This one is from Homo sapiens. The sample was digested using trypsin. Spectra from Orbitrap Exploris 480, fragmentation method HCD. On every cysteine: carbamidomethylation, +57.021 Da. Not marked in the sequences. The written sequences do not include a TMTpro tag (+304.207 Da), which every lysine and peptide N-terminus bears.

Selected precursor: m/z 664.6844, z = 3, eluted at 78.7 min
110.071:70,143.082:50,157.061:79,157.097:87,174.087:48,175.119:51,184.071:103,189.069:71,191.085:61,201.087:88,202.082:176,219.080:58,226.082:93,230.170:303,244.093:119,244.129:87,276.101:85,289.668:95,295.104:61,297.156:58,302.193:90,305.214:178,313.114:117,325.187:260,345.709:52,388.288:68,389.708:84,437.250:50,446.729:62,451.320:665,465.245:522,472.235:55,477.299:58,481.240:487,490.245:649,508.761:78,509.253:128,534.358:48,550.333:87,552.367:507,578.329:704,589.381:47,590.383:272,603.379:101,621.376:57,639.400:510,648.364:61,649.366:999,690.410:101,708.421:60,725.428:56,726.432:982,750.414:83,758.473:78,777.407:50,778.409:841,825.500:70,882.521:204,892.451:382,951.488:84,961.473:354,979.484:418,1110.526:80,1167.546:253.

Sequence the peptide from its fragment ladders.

The neutral mass calculated from the precursor m/z 664.6844 and charge 3+ is 1991.031 Da.

Reading the y ions from the C-terminus, with water plus a proton (19.018) as the start:
y1 451.320: +432.302 = K(+304.21)
y2 552.367: +101.047 = T
y3 639.400: +87.033 = S
y4 726.432: +87.032 = S
y5 825.500: +99.068 = V
y6 882.521: +57.021 = G
Step from the last y ion to MH+: 1109.52 = unidentified residues

b ladder, starting at 1.007 for a proton, read from the N-terminus:
b1 465.245: +464.238 = C(+57.02) with the terminal +304.21
b2 578.329: +113.084 = L/I
b3 649.366: +71.037 = A
b4 778.409: +129.043 = E
b5 892.451: +114.042 = N
b6 979.484: +87.033 = S
b7 1110.526: +131.042 = M
b8 1167.546: +57.020 = G

Record: peptide CLAENSMGVSSTK, matched; mass 1991.031 Da, calculated. Note that the steps do not separate L from I.

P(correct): 0.99
Fragment matches: 157.10 -> GV internal, 174.09 -> NS-CO internal, 184.07 -> NS-H2O internal, 189.07 -> MG internal, 191.09 -> SM-CO internal, 201.09 -> AE internal, 202.08 -> NS internal, 219.08 -> SM internal, 226.08 -> EN-H2O internal, 244.09 -> EN internal, 244.13 -> GVS internal, 276.10 -> SMG internal, 305.21 -> intact tag, 437.25 -> a(1), 451.32 -> y(1), 465.25 -> b(1), 534.36 -> y(2)-H2O, 550.33 -> a(2), 552.37 -> y(2), 578.33 -> b(2), 621.38 -> a(3), 639.40 -> y(3), 649.37 -> b(3), 708.42 -> y(4)-H2O, 726.43 -> y(4), 750.41 -> a(4), 778.41 -> b(4), 825.50 -> y(5), 882.52 -> y(6), 892.45 -> b(5), 951.49 -> a(6), 961.47 -> b(6)-H2O, 979.48 -> b(6), 1110.53 -> b(7), 1167.55 -> b(8)